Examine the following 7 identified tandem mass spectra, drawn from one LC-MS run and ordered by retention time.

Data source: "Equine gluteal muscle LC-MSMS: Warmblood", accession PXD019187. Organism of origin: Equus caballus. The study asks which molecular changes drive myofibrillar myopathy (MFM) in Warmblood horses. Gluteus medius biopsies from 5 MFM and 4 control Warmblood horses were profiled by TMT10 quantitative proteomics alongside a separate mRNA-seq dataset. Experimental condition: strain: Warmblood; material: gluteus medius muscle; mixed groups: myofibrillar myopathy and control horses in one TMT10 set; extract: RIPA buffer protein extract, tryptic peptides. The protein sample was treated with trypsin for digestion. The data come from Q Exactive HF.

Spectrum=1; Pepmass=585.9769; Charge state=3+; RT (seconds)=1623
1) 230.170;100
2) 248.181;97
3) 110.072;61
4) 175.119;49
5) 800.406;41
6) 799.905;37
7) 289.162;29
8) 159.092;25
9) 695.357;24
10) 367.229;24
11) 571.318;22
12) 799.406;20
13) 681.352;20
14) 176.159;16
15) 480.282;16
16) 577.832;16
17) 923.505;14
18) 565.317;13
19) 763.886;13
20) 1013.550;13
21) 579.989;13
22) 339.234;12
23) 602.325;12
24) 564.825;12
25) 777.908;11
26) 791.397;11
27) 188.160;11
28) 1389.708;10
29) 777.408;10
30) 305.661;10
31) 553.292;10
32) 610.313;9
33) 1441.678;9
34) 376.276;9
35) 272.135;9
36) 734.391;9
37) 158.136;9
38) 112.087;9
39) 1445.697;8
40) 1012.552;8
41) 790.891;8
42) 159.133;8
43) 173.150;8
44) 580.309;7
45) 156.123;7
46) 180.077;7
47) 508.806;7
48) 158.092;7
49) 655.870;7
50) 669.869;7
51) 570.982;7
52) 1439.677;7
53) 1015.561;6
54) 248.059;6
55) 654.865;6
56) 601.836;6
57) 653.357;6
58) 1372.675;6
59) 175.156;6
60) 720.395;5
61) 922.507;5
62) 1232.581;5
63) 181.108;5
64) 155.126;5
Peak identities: y1 +R (175.119), y2 +N (289.162), y8²⁺ (602.325), y10 +GE (1389.708), y10²⁺ (695.357), b1 +[+229.1629]-H (367.229), b3 +GE (553.292), b4 +G (610.313), b4²⁺ (305.661), b5 +A (681.352), b8²⁺ +WNK[+229.1629] (669.869), b9²⁺ +E (734.391), y1-NH3 (158.092), y2-NH3 (272.135), y10-NH3 (1372.675), a1 (339.234), a5 (653.357), parent-NH3³⁺ (580.309), imm. H (110.072), imm. R-NH3 (112.087), imm. W (159.092), intact tag (230.170)
Candidate: [+229.1629]-HGEGAWNK[+229.1629]ENR
Certainty: 0.99
Modified residues: a TMT 6/10/11-plex tag on the N-terminus and a TMT 6/10/11-plex tag on K8; Precursor neutral mass: 1754.909 Da

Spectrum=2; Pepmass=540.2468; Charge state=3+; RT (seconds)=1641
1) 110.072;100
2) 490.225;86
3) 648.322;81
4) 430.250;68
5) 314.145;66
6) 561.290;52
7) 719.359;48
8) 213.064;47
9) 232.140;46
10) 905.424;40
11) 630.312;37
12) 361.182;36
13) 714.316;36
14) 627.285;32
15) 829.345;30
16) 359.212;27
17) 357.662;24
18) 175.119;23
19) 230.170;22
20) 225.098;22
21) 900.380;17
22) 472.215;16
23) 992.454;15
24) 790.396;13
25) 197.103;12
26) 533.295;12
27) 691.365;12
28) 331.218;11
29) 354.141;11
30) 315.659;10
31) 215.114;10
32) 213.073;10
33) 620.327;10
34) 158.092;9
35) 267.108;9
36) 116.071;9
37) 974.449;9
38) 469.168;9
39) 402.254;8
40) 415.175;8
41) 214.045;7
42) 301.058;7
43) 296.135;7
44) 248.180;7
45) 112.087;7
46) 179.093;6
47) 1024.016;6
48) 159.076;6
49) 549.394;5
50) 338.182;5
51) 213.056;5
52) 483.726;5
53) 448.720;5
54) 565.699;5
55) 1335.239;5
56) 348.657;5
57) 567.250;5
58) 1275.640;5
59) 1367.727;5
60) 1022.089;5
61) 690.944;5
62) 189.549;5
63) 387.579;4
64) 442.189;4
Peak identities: y1 +R (175.119), y2 +G (232.140), y3 +E (361.182), y4 +E (490.225), y5 +H (627.285), y5²⁺ (314.145), y6 +S (714.316), y6²⁺ (357.662), y7 +D (829.345), y7²⁺ (415.175), y8 +A (900.380), b1 +[+229.1629]-E (359.212), b2 +A (430.250), b3 +M (561.290), b4 +S (648.322), b5 +A (719.359), b6 +A (790.396), b7 +D (905.424), b8 +S (992.454), y1-NH3 (158.092), y2-NH3 (215.114), y4-H2O (472.215), y6-H2O²⁺ (348.657), b4-H2O (630.312), b8-H2O (974.449), a1 (331.218), a2 (402.254), a3 (533.295), a4 (620.327), a5 (691.365), internal-SA (159.076), internal-SH-CO (197.103), internal-SH (225.098), internal-HE (267.108), internal-SHE (354.141), internal-DSHE (469.168), imm. H (110.072), imm. R-NH3 (112.087), intact tag (230.170)
Candidate: [+229.1629]-EAMSAADSHEEGR
Certainty: 0.99
Modified residues: a TMT 6/10/11-plex tag on the N-terminus; Precursor neutral mass: 1617.719 Da

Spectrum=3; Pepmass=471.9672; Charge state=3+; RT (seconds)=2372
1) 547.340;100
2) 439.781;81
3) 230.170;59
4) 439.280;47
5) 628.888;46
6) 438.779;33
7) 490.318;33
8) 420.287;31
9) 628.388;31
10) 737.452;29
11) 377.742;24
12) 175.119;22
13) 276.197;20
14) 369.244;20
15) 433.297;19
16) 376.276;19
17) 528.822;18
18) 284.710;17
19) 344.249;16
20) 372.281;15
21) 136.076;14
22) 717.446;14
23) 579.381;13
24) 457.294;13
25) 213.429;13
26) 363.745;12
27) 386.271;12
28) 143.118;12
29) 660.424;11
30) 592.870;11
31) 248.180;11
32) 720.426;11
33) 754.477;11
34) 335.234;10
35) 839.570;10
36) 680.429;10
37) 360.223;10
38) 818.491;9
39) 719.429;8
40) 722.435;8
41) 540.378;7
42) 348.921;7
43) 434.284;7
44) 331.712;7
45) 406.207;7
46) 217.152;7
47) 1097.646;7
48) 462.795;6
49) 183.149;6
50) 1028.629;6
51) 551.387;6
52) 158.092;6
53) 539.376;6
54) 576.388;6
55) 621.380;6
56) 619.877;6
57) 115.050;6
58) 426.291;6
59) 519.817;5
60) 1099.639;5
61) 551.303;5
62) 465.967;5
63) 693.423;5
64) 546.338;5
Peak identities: y1 +K[+229.1629] (376.276), y2 +G (433.297), y2²⁺ (217.152), y3 +G (490.318), y4 +G (547.340), y5 +L (660.424), y6 +G (717.446), y7 +T (818.491), y9 +PI (1028.629), b1 +[+229.1629]-R (386.271), b5 (754.477), b5²⁺ (377.742), b6²⁺ +L (434.284), b7²⁺ +G (462.795), b9²⁺ +GG (519.817), b3-NH3 (579.381), b4-NH3 (680.429), b5-NH3 (737.452), parent-H2O³⁺ (465.967), intact tag (230.170)
Candidate: [+229.1629]-RPITGLGGGK[+229.1629]
Certainty: 0.99
Modified residues: a TMT 6/10/11-plex tag on the N-terminus and a TMT 6/10/11-plex tag on K10; Precursor neutral mass: 1412.880 Da

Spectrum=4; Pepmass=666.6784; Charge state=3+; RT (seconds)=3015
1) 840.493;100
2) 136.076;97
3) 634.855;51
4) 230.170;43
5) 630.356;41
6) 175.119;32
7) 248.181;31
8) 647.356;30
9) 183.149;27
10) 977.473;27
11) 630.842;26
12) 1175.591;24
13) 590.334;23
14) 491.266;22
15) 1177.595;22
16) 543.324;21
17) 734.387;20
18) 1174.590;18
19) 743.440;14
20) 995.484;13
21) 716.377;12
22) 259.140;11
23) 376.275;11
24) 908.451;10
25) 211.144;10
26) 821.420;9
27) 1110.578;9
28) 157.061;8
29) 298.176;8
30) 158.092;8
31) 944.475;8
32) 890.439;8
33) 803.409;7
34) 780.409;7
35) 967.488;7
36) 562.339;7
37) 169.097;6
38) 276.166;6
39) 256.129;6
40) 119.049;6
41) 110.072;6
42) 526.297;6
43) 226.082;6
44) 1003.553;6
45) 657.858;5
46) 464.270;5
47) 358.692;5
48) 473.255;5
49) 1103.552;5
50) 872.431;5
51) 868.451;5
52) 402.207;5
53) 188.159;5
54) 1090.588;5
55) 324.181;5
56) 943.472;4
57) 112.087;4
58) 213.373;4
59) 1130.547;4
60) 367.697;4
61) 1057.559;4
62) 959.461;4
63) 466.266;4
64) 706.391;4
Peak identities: y1 +R (175.119), y2 +T (276.166), y5 +PAV (543.324), y6 +S (630.356), y7 +I (743.440), y8 +P (840.493), y9 +Y (1003.553), y10 +S (1090.588), b3 +[+229.1629]-SSS (491.266), b4 +V (590.334), b5 +G (647.356), b6 +S (734.387), b7 +S (821.420), b8 +S (908.451), b9 +S (995.484), y1-NH3 (158.092), y2-NH3 (259.140), y5-NH3 (526.297), b3-H2O (473.255), b6-H2O (716.377), b7-H2O (803.409), b8-H2O (890.439), b9-H2O (977.473), a4 (562.339), a6 (706.391), a9 (967.488), internal-PA (169.097), internal-PI-CO (183.149), internal-PI (211.144), internal-SPA (256.129), internal-PIS (298.176), internal-PISPA (466.266), imm. R-NH3 (112.087), imm. Y (136.076), intact tag (230.170)
Candidate: [+229.1629]-SSSVGSSSSYPISPAVTR
Certainty: 0.99
Modified residues: a TMT 6/10/11-plex tag on the N-terminus; Precursor neutral mass: 1997.013 Da

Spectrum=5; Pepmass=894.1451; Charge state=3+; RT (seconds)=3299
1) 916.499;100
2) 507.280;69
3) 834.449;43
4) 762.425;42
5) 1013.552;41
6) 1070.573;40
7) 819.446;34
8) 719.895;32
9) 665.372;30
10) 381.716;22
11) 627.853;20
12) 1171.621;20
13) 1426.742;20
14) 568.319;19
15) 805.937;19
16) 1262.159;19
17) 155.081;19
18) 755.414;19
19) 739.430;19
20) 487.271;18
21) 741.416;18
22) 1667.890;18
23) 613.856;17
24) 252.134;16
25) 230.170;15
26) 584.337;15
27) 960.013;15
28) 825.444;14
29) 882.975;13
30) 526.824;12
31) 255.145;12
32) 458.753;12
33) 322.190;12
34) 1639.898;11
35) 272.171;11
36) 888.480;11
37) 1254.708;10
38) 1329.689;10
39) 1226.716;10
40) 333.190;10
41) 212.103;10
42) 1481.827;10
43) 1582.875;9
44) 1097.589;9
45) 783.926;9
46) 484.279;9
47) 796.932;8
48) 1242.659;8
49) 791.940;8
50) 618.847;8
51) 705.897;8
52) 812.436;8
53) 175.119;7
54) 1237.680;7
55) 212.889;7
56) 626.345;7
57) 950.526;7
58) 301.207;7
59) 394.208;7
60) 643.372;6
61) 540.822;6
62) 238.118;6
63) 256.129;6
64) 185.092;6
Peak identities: y1 +R (175.119), y2 +P (272.171), y6 (568.319), y7 +P (665.372), y7²⁺ (333.190), y8 +P (762.425), y8²⁺ (381.716), y9 +G (819.446), y10 +P (916.499), y10²⁺ (458.753), y11 +P (1013.552), y11²⁺ (507.280), y12 +G (1070.573), y13 +T (1171.621), y14 +A (1242.659), y15 +S (1329.689), y16 +P (1426.742), y23²⁺ (1097.589), b1 +[+229.1629]-A (301.207), b3 +AD (487.271), b4 +R (643.372), b4²⁺ (322.190), b7²⁺ +LPN (484.279), b8²⁺ +L (540.822), b9²⁺ +S (584.337), b10 +S (1254.708), b10²⁺ (627.853), b12²⁺ +PS (719.895), b13²⁺ +A (755.414), b14²⁺ +T (805.937), b15 +G (1667.890), b15²⁺ (834.449), b16²⁺ +P (882.975), b18²⁺ +PG (960.013), y2-NH3 (255.145), b4-NH3 (626.345), b5-NH3 (739.430), b7-NH3 (950.526), b10-NH3 (1237.680), b10-H2O²⁺ (618.847), b14-H2O²⁺ (796.932), b15-H2O²⁺ (825.444), a10 (1226.716), a15 (1639.898), parent-NH3³⁺ (888.480), internal-GP (155.081), internal-SP (185.092), internal-PN (212.103), internal-PSA-H2O (238.118), internal-GPP (252.134), internal-PSA (256.129), internal-PPGAA (394.208), intact tag (230.170)
Candidate: [+229.1629]-AADRLPNLSSPSATGPPGPPPGAAPR
Certainty: 0.99
Modified residues: a TMT 6/10/11-plex tag on the N-terminus; Precursor neutral mass: 2679.413 Da

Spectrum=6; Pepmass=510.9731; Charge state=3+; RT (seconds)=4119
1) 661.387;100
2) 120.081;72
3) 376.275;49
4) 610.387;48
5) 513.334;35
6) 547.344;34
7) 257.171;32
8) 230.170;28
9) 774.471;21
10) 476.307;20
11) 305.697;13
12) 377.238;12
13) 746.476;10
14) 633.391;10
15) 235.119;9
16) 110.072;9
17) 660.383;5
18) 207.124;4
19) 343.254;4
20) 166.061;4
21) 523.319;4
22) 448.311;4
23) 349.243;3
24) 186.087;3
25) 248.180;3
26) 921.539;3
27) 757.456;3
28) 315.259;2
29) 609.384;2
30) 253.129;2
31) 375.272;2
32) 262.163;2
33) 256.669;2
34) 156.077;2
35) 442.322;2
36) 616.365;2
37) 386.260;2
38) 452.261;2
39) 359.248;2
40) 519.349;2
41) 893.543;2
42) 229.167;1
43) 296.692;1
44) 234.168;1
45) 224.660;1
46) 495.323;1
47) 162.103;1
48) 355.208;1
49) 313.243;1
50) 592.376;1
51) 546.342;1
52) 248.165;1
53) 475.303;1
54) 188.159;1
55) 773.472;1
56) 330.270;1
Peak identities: y1 +K[+229.1629] (376.275), y2 +H (513.334), y2²⁺ (257.171), y3 +P (610.387), y3²⁺ (305.697), y4 +F (757.456), b1 +[+229.1629]-F (377.238), b2 +V (476.307), b3 +A (547.344), b4 +N (661.387), b5 +I (774.471), b6 +F (921.539), y1-NH3 (359.248), y2-H2O (495.323), y3-H2O (592.376), a1 (349.243), a2 (448.311), a3 (519.349), a4 (633.391), a5 (746.476), a6 (893.543), internal-AN (186.087), internal-PH-CO (207.124), internal-PH (235.119), imm. H (110.072), imm. F (120.081), intact tag (230.170)
Candidate: [+229.1629]-FVANIFPHK[+229.1629]
Certainty: 0.99
Modified residues: a TMT 6/10/11-plex tag on the N-terminus and a TMT 6/10/11-plex tag on K9; Precursor neutral mass: 1529.897 Da

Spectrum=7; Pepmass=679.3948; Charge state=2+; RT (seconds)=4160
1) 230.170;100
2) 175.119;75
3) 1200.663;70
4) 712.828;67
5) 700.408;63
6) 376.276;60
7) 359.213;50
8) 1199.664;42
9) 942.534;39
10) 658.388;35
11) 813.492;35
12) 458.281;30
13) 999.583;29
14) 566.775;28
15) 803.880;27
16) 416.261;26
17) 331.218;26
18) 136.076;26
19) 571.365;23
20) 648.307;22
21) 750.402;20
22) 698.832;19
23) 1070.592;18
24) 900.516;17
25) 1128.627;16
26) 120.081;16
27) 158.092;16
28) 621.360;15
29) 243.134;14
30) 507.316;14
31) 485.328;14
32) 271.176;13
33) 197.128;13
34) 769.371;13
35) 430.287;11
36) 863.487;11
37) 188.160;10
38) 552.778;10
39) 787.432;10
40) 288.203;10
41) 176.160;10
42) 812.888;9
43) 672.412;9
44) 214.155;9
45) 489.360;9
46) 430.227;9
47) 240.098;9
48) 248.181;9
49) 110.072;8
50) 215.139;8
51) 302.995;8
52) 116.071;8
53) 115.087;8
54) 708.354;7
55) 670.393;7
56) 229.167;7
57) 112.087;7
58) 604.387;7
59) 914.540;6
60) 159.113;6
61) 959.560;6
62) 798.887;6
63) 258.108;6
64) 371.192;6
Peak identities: y1 +R (175.119), y2 +L (288.203), y3 +Q (416.261), y5 +LE (658.388), y6 +E (787.432), y7 +L (900.516), y8 +V (999.583), b1 +[+229.1629]-E (359.213), b2 +V (458.281), b3 +L (571.365), b4 +E (700.408), b5 +L (813.492), b6 +E (942.534), b7 +Q (1070.592), y1-NH3 (158.092), y2-NH3 (271.176), a1 (331.218), a2 (430.287), a4 (672.412), a6 (914.540), parent-H2O²⁺ (670.393), internal-LEQ (371.192), imm. R-NH3 (112.087), intact tag (230.170)
Candidate: [+229.1629]-EVLELEQLR
Certainty: 0.99
Modified residues: a TMT 6/10/11-plex tag on the N-terminus; Precursor neutral mass: 1356.775 Da